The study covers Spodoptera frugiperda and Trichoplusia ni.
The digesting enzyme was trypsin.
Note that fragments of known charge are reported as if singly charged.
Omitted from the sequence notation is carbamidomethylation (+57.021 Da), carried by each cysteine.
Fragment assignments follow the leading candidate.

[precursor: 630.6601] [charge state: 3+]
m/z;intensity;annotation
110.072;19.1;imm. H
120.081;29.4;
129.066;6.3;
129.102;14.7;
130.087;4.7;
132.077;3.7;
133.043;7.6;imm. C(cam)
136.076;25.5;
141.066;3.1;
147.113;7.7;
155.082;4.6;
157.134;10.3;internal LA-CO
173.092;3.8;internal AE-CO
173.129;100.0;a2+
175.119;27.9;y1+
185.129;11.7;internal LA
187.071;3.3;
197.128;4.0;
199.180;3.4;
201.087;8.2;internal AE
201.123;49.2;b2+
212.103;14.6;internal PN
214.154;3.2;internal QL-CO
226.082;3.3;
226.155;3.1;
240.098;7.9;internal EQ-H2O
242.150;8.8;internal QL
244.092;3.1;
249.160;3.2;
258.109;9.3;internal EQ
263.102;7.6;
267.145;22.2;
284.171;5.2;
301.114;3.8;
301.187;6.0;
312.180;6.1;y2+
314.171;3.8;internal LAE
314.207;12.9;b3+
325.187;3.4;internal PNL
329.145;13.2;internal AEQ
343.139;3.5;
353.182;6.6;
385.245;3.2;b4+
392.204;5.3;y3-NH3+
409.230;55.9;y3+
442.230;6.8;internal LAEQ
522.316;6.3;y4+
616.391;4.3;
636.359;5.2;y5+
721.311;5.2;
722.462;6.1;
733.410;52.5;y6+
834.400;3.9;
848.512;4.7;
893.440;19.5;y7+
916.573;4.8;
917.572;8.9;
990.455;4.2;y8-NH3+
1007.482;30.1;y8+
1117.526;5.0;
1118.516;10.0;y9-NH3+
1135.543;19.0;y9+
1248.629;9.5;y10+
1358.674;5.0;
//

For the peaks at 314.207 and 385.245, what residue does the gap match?
With a residue mass of 71.037, alanine (A) matches the gap of 71.038.

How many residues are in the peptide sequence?
Residues: 16.

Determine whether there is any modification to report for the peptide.
No, there is none to report.

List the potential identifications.
1. SLLAEQLQNCPNLPHR 0.99

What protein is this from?
SFRICE_009715 (LOC118262819, A0A2H1V063, Spodoptera frugiperda), residues 168 to 183.